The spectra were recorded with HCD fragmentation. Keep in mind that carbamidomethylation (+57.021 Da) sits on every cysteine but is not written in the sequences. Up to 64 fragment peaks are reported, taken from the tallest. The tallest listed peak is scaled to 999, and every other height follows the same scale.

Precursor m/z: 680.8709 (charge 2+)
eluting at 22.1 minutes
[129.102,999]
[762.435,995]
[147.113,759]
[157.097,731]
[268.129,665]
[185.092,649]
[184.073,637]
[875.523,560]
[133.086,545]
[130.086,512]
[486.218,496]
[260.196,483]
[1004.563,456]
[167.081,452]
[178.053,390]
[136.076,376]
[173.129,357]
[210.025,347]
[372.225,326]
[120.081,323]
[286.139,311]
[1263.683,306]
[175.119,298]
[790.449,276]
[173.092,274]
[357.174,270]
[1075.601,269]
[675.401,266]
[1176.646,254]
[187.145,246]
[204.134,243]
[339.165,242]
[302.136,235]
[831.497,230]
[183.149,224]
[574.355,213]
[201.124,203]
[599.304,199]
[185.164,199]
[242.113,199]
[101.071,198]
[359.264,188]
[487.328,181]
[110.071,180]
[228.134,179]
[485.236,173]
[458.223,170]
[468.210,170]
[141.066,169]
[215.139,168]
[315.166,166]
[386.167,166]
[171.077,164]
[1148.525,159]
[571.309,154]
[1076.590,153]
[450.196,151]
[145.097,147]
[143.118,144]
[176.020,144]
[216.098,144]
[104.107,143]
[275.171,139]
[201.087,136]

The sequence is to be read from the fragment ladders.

The precursor at m/z 680.8709, charge 2+, has a neutral mass of 1359.727 Da.

y series read C-terminus first; origin at water plus a proton (19.018):
y1 147.113: +128.095 = K
y2 260.196: +113.083 = L/I
y3 359.264: +99.068 = V
y(n) 487.328: +128.064 = a gap that may be Q, or A + G (this step gives no order)
y(n) 574.355: +87.027 = S
y(n) 675.401: +101.046 = T
y(n) 762.435: +87.034 = S
y(n) 875.523: +113.088 = L/I
y(n) 1004.563: +129.040 = E
y(n) 1075.601: +71.038 = A
y(n) 1176.646: +101.045 = T
y(n) 1263.683: +87.037 = S
Gap from the last y ion to MH+: 97.05 = P

b-ion series, N-terminus onward, starting at 1.007 (a proton):
b2 185.092: +184.085 = a gap that may be P + S (this step gives no order)
b3 286.139: +101.047 = T
b4 357.174: +71.035 = A
b5 486.218: +129.044 = E
b6 599.304: +113.086 = L/I

Putting the steps together: PSTAELSTS<gap 128.064>VLK. This is not a full sequence. L is written for L/I.

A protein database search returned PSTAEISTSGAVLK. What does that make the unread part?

Gap 128.064 -> GA (128.059)
Its calculated mass is 1359.725 Da, and the precursor gives 1359.727.

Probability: 0.99
Annotated peaks: 147.113 [y1], 260.196 [y2], 359.264 [y3], 487.328 [y5], 574.355 [y6], 675.401 [y7], 762.435 [y8], 875.523 [y9], 1004.563 [y10], 1075.601 [y11], 1176.646 [y12], 1263.683 [y13], 185.092 [b2], 286.139 [b3], 357.174 [b4], 486.218 [b5], 599.304 [b6], 129.102 [y1-H2O], 130.086 [y1-NH3], 167.081 [b2-H2O], 268.129 [b3-H2O], 339.165 [b4-H2O], 468.210 [b5-H2O], 157.097 [a2], 458.223 [a5], 571.309 [a6], 145.097 [int TA-CO], 173.092 [int TA], 173.129 [int IS-CO], 201.087 [int AE], 201.124 [int IS], 216.098 [int SGA], 228.134 [int GAV], 302.136 [int TAE], 315.166 [int SGAV]